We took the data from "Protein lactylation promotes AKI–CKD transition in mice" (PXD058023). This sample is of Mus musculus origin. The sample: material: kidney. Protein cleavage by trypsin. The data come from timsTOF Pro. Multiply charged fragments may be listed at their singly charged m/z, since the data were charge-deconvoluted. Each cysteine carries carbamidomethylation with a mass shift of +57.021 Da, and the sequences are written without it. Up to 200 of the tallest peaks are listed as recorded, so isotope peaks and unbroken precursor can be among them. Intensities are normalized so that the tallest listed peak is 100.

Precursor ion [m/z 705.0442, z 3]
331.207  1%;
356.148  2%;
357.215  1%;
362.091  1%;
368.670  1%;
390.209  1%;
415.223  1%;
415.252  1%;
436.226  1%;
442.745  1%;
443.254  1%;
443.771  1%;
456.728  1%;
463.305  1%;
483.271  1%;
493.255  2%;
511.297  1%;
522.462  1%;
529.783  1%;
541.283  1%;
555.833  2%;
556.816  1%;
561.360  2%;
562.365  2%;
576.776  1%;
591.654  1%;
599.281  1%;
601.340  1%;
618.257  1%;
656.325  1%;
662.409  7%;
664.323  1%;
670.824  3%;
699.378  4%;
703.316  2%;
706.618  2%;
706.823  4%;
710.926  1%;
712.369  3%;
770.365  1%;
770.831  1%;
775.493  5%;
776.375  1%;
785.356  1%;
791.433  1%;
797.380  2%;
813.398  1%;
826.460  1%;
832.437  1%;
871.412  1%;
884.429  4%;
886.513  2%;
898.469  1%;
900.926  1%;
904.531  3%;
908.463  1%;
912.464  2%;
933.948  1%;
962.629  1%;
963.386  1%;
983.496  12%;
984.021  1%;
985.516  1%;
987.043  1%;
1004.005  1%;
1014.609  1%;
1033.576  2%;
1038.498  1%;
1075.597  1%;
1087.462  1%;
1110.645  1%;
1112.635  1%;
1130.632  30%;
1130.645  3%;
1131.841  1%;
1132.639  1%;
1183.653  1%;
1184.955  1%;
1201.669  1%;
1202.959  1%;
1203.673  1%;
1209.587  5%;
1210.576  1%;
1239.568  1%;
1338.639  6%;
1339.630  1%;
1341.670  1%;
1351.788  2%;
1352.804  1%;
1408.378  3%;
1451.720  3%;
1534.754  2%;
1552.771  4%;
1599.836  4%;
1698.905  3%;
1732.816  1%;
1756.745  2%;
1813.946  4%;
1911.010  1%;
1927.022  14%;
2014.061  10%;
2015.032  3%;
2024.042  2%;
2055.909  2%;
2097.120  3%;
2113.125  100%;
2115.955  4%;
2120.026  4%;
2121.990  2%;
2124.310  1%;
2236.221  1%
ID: VSLDVNHFAPEELTVK[hydroxyisobutyryl]TK - 90%
Mods: hydroxyisobutyrylation on K16; Bond coverage: 13 of 17; Taxon: Mus musculus
Labelled peaks:
356.148  internal-PEE
415.223  b4
443.771  y7-H2O²⁺
456.728  b8²⁺
556.816  y9-H2O²⁺
561.360  y4
601.340  y10²⁺
662.409  y5
699.378  parent-NH3³⁺
775.493  y6
791.433  y13-H2O²⁺
886.513  y7-H2O
898.469  y15-H2O²⁺
904.531  y7
912.464  b8
983.496  b9
984.021  b17²⁺
1033.576  y8
1112.635  y9-H2O
1130.632  y9
1183.653  y10-H2O
1201.669  y10
1209.587  b11
1338.639  b12
1451.720  b13
1534.754  b14-H2O
1552.771  b14
1599.836  y13
1698.905  y14
1813.946  y15
1927.022  y16
2014.061  y17
2113.125  parent